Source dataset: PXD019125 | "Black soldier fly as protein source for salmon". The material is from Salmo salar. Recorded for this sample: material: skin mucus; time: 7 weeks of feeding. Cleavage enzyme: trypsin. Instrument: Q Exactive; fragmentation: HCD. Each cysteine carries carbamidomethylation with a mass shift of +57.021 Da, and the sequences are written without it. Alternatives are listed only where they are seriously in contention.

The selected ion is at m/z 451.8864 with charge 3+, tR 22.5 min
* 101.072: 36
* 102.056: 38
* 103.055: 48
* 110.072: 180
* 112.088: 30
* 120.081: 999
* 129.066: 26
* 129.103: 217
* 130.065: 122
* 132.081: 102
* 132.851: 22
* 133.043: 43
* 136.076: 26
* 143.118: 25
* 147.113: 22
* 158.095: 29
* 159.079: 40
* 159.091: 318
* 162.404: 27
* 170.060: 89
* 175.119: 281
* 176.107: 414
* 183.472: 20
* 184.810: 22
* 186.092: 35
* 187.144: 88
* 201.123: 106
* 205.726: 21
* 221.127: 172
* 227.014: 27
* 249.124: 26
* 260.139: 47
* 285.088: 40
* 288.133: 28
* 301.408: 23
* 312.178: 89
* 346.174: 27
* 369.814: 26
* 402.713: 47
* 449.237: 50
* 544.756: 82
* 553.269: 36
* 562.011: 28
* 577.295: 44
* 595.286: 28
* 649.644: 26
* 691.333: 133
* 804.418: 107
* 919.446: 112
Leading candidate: FTWDINQHHR
Probability: 99%
Lower-ranked matches: nothing close
PTMs: none
Molecular formula: C61H84N20O16
Calculated mass: 1352.6374 Da
Mass error: -0.0 ppm
Matched intensity: 63%
Backbone bonds with an ion: 8 of 9
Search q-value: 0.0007
Measured neutral mass: 1352.637 Da
Fragment matches: 175.119 [y1+] | 312.178 [y2+] | 449.237 [y3+] | 577.295 [y4+] | 691.333 [y5+] | 346.174 [y5++] | 804.418 [y6+] | 402.713 [y6++] | 919.446 [y7+] | 553.269 [y8++] | 249.124 [b2+] | 158.095 [y1-NH3+] | 544.756 [y8-NH3++] | 595.286 [y9-NH3++] | 221.127 [a2+] | 260.139 [int(TW-CO)] | 288.133 [int(TW)] | 101.072 [Imm-Q] | 110.072 [Imm-H] | 112.088 [Imm-R-NH3] | 120.081 [Imm-F] | 159.091 [Imm-W]